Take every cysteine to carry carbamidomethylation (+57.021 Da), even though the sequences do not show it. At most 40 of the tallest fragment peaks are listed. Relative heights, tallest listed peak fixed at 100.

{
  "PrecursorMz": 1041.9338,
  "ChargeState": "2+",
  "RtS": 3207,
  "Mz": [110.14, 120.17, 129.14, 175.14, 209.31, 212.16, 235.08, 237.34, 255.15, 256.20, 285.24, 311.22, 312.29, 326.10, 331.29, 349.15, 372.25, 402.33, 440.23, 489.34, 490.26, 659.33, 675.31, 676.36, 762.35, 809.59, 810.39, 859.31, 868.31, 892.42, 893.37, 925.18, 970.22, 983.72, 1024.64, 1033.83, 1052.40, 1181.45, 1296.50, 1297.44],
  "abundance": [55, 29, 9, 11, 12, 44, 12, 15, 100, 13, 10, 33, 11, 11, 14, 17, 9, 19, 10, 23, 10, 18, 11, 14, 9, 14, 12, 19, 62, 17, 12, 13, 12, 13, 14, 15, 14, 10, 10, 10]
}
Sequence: FSNPNVKDECGCGESFHV, 0.99
Mods: only the fixed ones | Precursor error: -2.0 ppm | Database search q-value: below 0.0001 | Residues whose order the peaks leave open: F1-S2, P4-N5, G11-C12, G13-E14, H17-V18
Fragment assignments: 255.15 [y2], 868.31 [y15++], 110.14 [imm H], 489.34 [y4], 402.33 [y3], 659.33 [b6], 349.15 [b3], 892.42 [y8], 1052.40 [y9], 331.29 [b3-H2O], 925.18 [y16++], 235.08 [b2], 893.37 [y8 isotope], 675.31 [y6], 1296.50 [y11], 490.26 [y4 isotope], 1181.45 [y10], 1297.44 [y11 isotope], 762.35 [y13++]

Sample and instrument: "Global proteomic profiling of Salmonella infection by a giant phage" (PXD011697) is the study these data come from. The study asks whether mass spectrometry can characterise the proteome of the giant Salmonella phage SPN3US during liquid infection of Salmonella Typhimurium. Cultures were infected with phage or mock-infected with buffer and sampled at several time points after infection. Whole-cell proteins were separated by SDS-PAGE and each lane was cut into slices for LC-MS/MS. Conditions of this sample: organism: Salmonella enterica serovar Typhimurium; material: cells; medium: M9CA medium with glucose. Protease: trypsin. Tandem mass spectra were obtained on Orbitrap Fusion Lumos. Fragment masses are of low resolution, good to about 0.5 m/z.